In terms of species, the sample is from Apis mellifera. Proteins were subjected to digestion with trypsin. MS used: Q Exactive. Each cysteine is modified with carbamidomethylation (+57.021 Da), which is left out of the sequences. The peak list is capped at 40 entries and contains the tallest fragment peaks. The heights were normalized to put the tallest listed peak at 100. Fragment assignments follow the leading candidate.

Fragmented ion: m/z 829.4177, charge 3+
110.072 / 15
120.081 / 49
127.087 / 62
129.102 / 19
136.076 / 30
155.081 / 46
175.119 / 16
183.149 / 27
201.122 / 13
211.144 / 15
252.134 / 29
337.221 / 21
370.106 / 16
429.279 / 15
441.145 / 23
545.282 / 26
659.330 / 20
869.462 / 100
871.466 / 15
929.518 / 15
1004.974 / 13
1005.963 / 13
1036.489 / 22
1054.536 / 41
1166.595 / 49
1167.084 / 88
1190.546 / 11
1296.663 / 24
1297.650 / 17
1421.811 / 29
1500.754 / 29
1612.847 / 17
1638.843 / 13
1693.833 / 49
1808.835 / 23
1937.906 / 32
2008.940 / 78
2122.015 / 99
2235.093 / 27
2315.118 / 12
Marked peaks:
175.119	y1 +R
545.282	y4 +PWS
659.330	y5 +N
869.462	y7 +PI
1054.536	y9 +GQ
1296.663	y11 +IE
1693.833	y14 +FLD(+21.98)
1808.835	y15 +D
1937.906	y16 +E
2008.940	y17 +A
1004.974	y17^2
2122.015	y18 +L
2235.093	y19 +I
1166.595	y20^2 +P
155.081	b2 +GP
252.134	b3 +P
2315.118	y20-17
127.087	a2
183.149	int PI-28
211.144	int PI
120.081	Imm-F
Best hit: GPPILAEDFLDIEGQPINPWSR + a sodium ion in place of a proton (+21.982 Da) (site open)
Assignment confidence: probable
From protein: Vacuolar proton pump subunit B (551721, A0A7M7RAS0); Species: Apis mellifera; Neutral mass: 2485.231 Da